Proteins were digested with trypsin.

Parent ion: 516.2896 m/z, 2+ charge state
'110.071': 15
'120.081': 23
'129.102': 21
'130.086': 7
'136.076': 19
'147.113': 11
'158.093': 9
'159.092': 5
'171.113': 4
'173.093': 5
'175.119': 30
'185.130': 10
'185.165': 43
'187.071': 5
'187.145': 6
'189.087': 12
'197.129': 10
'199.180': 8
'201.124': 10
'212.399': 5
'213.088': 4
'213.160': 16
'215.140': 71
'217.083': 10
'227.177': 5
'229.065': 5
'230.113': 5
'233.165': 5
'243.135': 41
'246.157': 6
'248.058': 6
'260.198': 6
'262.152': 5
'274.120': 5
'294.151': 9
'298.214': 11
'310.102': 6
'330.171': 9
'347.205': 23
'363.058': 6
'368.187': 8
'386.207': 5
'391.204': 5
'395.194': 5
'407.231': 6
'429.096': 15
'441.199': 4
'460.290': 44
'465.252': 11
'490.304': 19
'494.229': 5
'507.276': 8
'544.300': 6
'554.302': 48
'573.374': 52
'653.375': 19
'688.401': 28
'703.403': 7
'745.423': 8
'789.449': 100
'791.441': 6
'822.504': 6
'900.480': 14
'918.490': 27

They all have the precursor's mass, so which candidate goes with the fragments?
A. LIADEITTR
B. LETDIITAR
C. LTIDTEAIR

LETDIITAR, listed as B.

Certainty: 0.99
Ion assignments: 158.093 y1-NH3 | 173.093 int. TA | 175.119 y1 | 189.087 int. TD-CO | 199.180 int. II-CO | 215.140 a2 | 217.083 int. TD | 227.177 int. II | 243.135 b2 | 246.157 y2 | 347.205 y3 | 441.199 b4-H2O | 460.290 y4 | 573.374 y5 | 688.401 y6 | 789.449 y7 | 900.480 y8-H2O | 918.490 y8